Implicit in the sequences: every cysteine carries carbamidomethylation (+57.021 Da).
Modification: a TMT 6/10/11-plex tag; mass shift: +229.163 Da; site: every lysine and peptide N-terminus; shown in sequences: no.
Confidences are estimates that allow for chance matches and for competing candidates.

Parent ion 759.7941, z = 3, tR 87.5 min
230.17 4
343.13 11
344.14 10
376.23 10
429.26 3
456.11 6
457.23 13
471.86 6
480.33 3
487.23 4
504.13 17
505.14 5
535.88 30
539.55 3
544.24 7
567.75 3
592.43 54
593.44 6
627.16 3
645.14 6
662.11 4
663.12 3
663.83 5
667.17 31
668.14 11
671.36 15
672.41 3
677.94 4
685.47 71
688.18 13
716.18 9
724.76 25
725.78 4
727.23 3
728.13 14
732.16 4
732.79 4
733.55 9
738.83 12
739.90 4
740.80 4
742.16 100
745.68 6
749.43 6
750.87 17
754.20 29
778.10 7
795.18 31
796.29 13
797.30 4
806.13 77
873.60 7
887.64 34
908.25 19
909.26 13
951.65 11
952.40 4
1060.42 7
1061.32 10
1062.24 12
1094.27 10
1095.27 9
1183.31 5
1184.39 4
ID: KVQQQLWLQYQK
Match probability: 99%
Modifications: only the fixed ones; Calculated monoisotopic mass: 2276.3614 Da; Precursor error: -0.4 ppm; Matched intensity: 58%; Bond coverage: 8 of 11; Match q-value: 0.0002; Residues whose order the peaks leave open: K1-Q3
Explained peaks:
y1+ 376.23
y2+ 504.13
y2+ iso1 505.14
b5++ 535.88
b6++ 592.43
y3+ 667.17
b7++ 685.47
y9++ 732.16
b8++ 742.16
y4+ 795.18
b9++ 806.13
b10++ 887.64
y5+ 908.25
y5+ iso1 909.26
b11++ 951.65
y6+ 1094.27

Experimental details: Species of origin: Mus musculus. For digestion, trypsin was used. Acquired with CID fragmentation. Expect fragment mass errors of up to 0.5 m/z.